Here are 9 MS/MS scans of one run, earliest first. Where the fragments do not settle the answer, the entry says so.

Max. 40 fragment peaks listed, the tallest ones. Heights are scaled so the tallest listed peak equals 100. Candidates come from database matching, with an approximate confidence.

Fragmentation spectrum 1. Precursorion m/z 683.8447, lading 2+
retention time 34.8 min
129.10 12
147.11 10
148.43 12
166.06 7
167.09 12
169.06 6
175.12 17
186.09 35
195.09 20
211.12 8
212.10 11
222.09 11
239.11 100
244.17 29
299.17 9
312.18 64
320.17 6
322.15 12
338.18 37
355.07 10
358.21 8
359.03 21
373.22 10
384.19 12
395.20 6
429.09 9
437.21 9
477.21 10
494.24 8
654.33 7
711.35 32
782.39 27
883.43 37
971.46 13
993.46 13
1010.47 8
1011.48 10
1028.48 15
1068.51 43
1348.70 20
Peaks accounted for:
m/z 175.12: y_1 +R
m/z 312.18: y_2 +H
m/z 654.33: y_6
m/z 711.35: y_7 +G
m/z 782.39: y_8 +A
m/z 883.43: y_9 +T
m/z 1068.51: y_11 +GQ
m/z 186.09: b_2 +AN
m/z 299.17: b_3 +I
m/z 169.06: b_2-17
m/z 338.18: b_4-18
Candidates:
#1 ANIGQTAGGVAN[Deamidated]HR, near certain
Theoretical neutral mass: 1365.6749 Da; Neutral mass: 1365.675 Da

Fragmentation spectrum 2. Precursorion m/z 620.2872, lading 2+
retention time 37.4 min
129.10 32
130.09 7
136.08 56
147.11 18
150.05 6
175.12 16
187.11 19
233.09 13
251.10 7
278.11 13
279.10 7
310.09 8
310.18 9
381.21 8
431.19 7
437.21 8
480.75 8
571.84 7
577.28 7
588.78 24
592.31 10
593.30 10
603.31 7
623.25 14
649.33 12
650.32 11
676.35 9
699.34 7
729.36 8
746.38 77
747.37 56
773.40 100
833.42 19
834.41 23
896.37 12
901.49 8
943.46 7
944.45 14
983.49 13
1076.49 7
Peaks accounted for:
m/z 147.11: y_1 +K
m/z 310.18: y_2 +Y
m/z 381.21: y_3 +A
m/z 592.31: y_5 +PN
m/z 649.33: y_6 +G
m/z 746.38: y_7 +P
m/z 833.42: y_8 +S
m/z 1076.49: y_10 +N[Deamidated]Q
m/z 279.10: b_2 +YN[Deamidated]
m/z 129.10: y_1-18
m/z 130.09: y_1-17
m/z 729.36: y_7-17
m/z 943.46: y_9-18
m/z 944.45: y_9-17
m/z 251.10: a_2
m/z 437.21: PGPNA internal
m/z 136.08: Imm-Y
Candidates:
#1 YN[Deamidated]QSPGPNAYK, very likely
Theoretical neutral mass: 1238.5568 Da; Neutral mass: 1238.560 Da

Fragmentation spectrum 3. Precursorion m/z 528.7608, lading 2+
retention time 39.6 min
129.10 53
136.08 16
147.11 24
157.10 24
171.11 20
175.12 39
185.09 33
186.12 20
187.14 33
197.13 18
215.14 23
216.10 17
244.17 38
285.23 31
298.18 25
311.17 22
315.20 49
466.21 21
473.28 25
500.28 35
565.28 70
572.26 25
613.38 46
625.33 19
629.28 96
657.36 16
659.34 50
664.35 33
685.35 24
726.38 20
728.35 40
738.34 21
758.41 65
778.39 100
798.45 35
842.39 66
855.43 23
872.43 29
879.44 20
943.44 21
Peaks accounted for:
m/z 175.12: y_1 +R
m/z 466.21: y_4 +M[Oxidation]SG
m/z 629.28: y_5 +Y
m/z 728.35: y_6 +V
m/z 842.39: y_7 +N
m/z 943.44: y_8 +T
m/z 215.14: b_2 +LT
m/z 738.34: b_6
m/z 565.28: y_5-64
m/z 664.35: y_6-64
m/z 778.39: y_7-64
m/z 879.44: y_8-64
m/z 197.13: b_2-18
m/z 311.17: b_3-18
m/z 187.14: a_2
m/z 136.08: Imm-Y
Candidates:
#1 LTNVYM[Oxidation]SGR, likely
Neutral mass: 1055.507 Da

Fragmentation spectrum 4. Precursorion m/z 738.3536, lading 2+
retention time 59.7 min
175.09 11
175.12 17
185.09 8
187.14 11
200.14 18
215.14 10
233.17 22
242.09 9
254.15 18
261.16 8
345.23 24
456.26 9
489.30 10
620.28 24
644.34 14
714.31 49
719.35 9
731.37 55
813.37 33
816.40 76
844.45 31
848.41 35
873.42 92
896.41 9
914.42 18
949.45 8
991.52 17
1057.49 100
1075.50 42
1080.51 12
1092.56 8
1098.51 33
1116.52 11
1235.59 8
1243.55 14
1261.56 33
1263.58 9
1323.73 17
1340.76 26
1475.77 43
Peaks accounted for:
m/z 175.12: y_1 +R
m/z 345.23: y_3 +VA
m/z 620.28: y_5 +C[Carbamidomethyl]D
m/z 719.35: y_6 +V
m/z 816.40: y_7 +P
m/z 873.42: y_8 +G
m/z 1075.50: y_9 +W[Oxidation]
m/z 1261.56: y_11 +GE
m/z 215.14: b_2 +LT
m/z 1057.49: y_9-18
m/z 1243.55: y_11-18
m/z 254.15: b_3-18
m/z 187.14: a_2
Candidates:
#1 LTGEW[Oxidation]GPVC[Carbamidomethyl]DVAR, very likely
Theoretical neutral mass: 1474.6875 Da; Neutral mass: 1474.693 Da

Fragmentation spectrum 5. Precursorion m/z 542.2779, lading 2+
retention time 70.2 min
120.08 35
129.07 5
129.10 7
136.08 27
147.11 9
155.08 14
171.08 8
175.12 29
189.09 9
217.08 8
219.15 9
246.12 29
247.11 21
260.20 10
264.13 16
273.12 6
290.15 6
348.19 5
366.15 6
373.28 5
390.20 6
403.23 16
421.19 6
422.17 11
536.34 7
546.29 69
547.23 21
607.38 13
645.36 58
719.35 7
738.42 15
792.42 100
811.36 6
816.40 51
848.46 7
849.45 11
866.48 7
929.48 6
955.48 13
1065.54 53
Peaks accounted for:
m/z 175.12: y_1 +R
m/z 290.15: y_2 +D
m/z 403.23: y_3 +I
m/z 546.29: y_4 +E[Methyl]
m/z 645.36: y_5 +V
m/z 792.42: y_6 +F
m/z 955.48: y_7 +Y
m/z 273.12: y_2-17
m/z 421.19: b_3-18
m/z 422.17: b_3-17
m/z 264.13: a_2
m/z 390.20: FVE[Methyl] internal
m/z 120.08: Imm-F
m/z 136.08: Imm-Y
Candidates:
#1 QYFVE[Methyl]IDR, very likely
Theoretical neutral mass: 1082.5397 Da; Neutral mass: 1082.541 Da

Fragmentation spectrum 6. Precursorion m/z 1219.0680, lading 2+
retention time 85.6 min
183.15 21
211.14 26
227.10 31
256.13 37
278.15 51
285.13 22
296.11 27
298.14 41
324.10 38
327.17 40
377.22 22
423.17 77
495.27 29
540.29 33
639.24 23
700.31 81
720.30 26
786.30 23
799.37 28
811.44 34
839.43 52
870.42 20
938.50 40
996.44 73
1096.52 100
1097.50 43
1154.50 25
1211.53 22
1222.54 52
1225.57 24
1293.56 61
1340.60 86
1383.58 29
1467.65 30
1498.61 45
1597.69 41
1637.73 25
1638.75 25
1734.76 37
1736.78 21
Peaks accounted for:
m/z 278.15: y_2 +MK
m/z 377.22: y_3 +V
m/z 540.29: y_4 +Y
m/z 700.31: y_5 +C[Carbamidomethyl]
m/z 799.37: y_6 +V
m/z 870.42: y_7 +A
m/z 1096.52: y_9 +PE
m/z 1211.53: y_10 +D
m/z 1383.58: y_12 +GD
m/z 1498.61: y_13 +N[Deamidated]
m/z 1597.69: y_14 +V
m/z 1734.76: y_15 +H
m/z 839.43: b_8
m/z 938.50: b_9 +V
m/z 1225.57: b_12 +N[Deamidated]GD
m/z 1340.60: b_13 +D
m/z 1637.73: b_16 +PEA
m/z 1736.78: b_17 +V
m/z 256.13: b_3-18
m/z 327.17: b_4-18
m/z 811.44: a_8
m/z 183.15: PI-28 internal
m/z 211.14: PI internal
m/z 227.10: PE internal
m/z 285.13: FH internal
m/z 296.11: C[Carbamidomethyl]Y-28 internal
m/z 298.14: PEA internal
m/z 324.10: C[Carbamidomethyl]Y internal
m/z 423.17: VC[Carbamidomethyl]Y internal
m/z 495.27: PIFH internal
m/z 720.30: PEAVC[Carbamidomethyl]Y internal
Candidates:
#1 VSSAPIFHVN[Deamidated]GDDPEAVC[Carbamidomethyl]YVMK with an M+1 precursor, very likely
Theoretical neutral mass: 2435.1137 Da; Neutral mass: 2436.121 Da (M+1 peak)

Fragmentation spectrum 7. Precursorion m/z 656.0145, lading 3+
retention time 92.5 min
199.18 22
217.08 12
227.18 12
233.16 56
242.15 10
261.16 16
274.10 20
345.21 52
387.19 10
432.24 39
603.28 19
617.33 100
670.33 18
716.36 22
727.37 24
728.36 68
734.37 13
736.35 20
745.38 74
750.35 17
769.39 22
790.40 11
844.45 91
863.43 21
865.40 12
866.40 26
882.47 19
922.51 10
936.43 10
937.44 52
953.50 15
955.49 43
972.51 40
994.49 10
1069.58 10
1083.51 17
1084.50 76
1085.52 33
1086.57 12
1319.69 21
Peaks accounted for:
m/z 345.21: y_3 +PTK
m/z 432.24: y_4 +S
m/z 617.33: y_6 +GQ
m/z 745.38: y_7 +Q
m/z 844.45: y_8 +V
m/z 972.51: y_9 +Q
m/z 1319.69: y_12 +SFL
m/z 734.37: b_7
m/z 727.37: y_7-18
m/z 728.36: y_7-17
m/z 955.49: y_9-17
m/z 716.36: b_7-18
m/z 863.43: b_8-18
m/z 233.16: FL-28 internal
m/z 242.15: LQ internal
m/z 261.16: FL internal
Candidates:
#1 FVSE[Methyl]GLSFLQVQGQSPTK, long shot
Neutral mass: 1965.022 Da

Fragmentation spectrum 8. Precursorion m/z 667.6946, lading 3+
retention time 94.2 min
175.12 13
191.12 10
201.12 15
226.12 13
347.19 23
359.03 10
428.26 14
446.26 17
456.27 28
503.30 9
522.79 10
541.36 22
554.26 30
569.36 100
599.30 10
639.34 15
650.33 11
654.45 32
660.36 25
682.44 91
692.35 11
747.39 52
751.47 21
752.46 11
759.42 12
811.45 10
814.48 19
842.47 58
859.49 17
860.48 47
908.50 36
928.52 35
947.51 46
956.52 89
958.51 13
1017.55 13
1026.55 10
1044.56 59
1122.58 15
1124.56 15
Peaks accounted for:
m/z 347.19: y_3 +AEK
m/z 446.26: y_4 +V
m/z 660.36: y_6 +DV
m/z 747.39: y_7 +S
m/z 860.48: y_8 +L
m/z 947.51: y_9 +S
m/z 1044.56: y_10 +P
m/z 522.79: y_10^2
m/z 456.27: b_3 +RWL
m/z 569.36: b_4 +L
m/z 682.44: b_5 +L
m/z 842.47: b_6 +C[Carbamidomethyl]
m/z 956.52: b_7 +N
m/z 428.26: y_4-18
m/z 1026.55: y_10-18
m/z 1122.58: b_9-18
m/z 541.36: a_4
m/z 654.45: a_5
m/z 814.48: a_6
m/z 928.52: a_7
m/z 201.12: SL internal
m/z 599.30: PSLSDV internal
Candidates:
#1 RWLLLC[Carbamidomethyl]NPSLSDVVAEK with an M+1 precursor, near certain
Theoretical neutral mass: 1999.0561 Da; Neutral mass: 2000.062 Da (M+1 peak)

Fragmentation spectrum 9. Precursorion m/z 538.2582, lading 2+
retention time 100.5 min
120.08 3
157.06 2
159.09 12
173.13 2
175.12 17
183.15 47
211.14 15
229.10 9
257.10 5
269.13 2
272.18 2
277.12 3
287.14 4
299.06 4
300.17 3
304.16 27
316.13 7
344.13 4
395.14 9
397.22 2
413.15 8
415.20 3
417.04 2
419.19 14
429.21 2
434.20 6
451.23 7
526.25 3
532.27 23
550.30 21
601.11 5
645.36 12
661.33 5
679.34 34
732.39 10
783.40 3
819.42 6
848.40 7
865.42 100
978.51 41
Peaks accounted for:
m/z 175.12: y_1 +R
m/z 304.16: y_2 +E
m/z 419.19: y_3 +D
m/z 532.27: y_4 +I
m/z 645.36: y_5 +L
m/z 732.39: y_6 +S
m/z 819.42: y_7 +S
m/z 257.10: b_2 +C[Pyro-carbamidomethyl]L
m/z 344.13: b_3 +S
m/z 287.14: y_2-17
m/z 413.15: b_4-18
m/z 229.10: a_2
m/z 316.13: a_3
Candidates:
#1 C[Pyro-carbamidomethyl]LSSLIDER, likely
Neutral mass: 1074.502 Da

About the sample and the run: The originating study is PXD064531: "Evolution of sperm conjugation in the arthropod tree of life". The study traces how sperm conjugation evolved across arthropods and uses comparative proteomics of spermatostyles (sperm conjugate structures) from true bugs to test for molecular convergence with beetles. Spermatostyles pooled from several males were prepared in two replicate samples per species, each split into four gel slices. Peptides were produced with trypsin as the protease. For these measurements the instrument was Orbitrap Fusion Lumos.